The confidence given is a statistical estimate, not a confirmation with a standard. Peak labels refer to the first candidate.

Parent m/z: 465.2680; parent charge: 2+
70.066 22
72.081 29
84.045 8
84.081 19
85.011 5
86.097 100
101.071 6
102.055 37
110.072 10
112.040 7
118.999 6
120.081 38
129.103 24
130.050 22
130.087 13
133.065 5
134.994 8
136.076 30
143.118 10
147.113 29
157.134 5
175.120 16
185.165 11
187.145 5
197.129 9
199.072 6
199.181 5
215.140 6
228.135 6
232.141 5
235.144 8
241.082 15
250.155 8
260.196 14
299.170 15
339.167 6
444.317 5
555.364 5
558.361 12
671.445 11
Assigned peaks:
m/z 147.113: y1 +K
m/z 260.196: y2 +L
m/z 444.317: y4 +AL
m/z 558.361: y5 +N
m/z 671.445: y6 +L
m/z 130.050: b1 +(+42.01)-S
m/z 129.103: y1-18
m/z 130.087: y1-17
m/z 241.082: b2-18
m/z 102.055: a1
m/z 228.135: LN internal
m/z 299.170: LNA internal
m/z 84.045: immonium E-18
m/z 84.081: immonium K-17
m/z 86.097: immonium L/I
Matches:
1. (+42.01)-SELNALLK (confidence 95%)
PTMs: acetylation on the N-terminus; Elemental formula: C41H72N10O14; Calculated mass: 928.5229 Da; Precursor error: -1.6 ppm; Share of listed intensity explained: 55%; Bonds covered: 6 of 7; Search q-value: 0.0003; Taxon: Saccharomyces cerevisiae; Neutral mass: 928.521 Da; Residues whose order the peaks leave open: A5-L6

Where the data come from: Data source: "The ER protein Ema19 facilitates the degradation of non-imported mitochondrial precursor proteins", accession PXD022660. Organisms in this study: Chlamydomonas reinhardtii and Saccharomyces cerevisiae. The sample: material: cell lysate; medium: full medium with 2% glucose; extract: GFP-Trap co-immunoprecipitation, on-bead tryptic digest. The protein sample was treated with trypsin for digestion. The mass spectrometer was Q Exactive HF. Note that fragments of known charge are reported as if singly charged.